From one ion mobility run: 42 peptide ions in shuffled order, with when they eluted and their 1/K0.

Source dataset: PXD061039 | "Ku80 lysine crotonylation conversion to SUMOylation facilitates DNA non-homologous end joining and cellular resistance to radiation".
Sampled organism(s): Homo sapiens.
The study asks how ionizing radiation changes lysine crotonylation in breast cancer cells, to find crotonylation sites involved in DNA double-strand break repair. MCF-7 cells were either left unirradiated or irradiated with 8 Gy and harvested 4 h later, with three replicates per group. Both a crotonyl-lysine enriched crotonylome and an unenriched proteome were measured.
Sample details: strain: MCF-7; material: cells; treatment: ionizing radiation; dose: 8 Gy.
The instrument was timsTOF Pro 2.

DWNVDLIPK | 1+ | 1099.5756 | 56.2 min | 0.892
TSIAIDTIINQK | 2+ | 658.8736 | 44.2 min | 0.973
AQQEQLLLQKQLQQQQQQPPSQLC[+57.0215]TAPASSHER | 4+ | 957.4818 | 40.2 min | 1.026
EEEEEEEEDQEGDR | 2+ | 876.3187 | 5.8 min | 1.030
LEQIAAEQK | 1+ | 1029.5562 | 7.4 min | 1.147
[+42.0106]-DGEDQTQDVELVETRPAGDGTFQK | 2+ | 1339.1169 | 31.3 min | 1.331
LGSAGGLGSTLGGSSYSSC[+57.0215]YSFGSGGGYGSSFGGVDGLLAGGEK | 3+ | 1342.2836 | 77.1 min | 1.148
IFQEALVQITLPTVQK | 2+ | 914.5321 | 71.7 min | 1.162
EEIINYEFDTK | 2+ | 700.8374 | 39.6 min | 0.987
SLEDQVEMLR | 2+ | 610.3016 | 39.6 min | 0.917
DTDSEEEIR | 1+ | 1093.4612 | 6.7 min | 1.118
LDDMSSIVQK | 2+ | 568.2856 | 24.1 min | 0.903
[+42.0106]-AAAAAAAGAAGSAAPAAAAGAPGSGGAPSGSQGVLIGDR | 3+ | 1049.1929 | 54.9 min | 1.291
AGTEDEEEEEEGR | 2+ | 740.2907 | 4.5 min | 0.969
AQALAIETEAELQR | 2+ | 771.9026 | 36.7 min | 1.065
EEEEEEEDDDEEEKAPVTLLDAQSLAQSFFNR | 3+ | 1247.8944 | 81.9 min | 1.152
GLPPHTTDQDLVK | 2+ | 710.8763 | 14.2 min | 1.021
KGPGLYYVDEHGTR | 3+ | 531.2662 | 10.9 min | 0.837
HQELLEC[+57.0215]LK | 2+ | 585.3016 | 18.4 min | 0.921
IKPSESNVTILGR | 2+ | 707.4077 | 19.2 min | 1.017
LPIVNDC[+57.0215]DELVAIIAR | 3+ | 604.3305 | 77.3 min | 0.875
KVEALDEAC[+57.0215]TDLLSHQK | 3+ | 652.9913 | 29.0 min | 0.910
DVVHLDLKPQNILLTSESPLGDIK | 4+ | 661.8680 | 74.5 min | 0.935
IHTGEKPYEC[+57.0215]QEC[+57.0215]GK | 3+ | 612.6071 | 4.4 min | 0.846
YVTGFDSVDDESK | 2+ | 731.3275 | 24.1 min | 1.010
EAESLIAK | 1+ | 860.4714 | 9.4 min | 1.174
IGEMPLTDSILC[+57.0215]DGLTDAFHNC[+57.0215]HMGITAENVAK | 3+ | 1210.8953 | 76.8 min | 1.166
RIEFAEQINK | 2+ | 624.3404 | 15.8 min | 0.936
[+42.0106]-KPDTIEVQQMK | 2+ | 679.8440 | 18.5 min | 0.982
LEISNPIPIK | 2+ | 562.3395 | 45.1 min | 0.898
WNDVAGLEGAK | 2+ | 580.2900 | 24.4 min | 0.878
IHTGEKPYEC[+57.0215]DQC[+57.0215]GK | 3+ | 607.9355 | 4.3 min | 0.830
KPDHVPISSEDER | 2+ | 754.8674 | 5.8 min | 1.011
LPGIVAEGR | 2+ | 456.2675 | 19.7 min | 0.814
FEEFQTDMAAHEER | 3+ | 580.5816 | 22.6 min | 0.878
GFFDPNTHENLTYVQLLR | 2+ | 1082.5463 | 65.4 min | 1.232
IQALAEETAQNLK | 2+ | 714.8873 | 25.9 min | 1.031
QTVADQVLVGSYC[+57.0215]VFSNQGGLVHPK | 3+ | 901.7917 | 63.7 min | 1.144
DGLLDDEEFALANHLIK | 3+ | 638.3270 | 73.5 min | 0.949
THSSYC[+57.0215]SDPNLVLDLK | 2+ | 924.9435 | 36.3 min | 1.146
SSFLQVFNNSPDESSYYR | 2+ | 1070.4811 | 59.6 min | 1.196
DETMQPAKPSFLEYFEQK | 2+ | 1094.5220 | 60.9 min | 1.254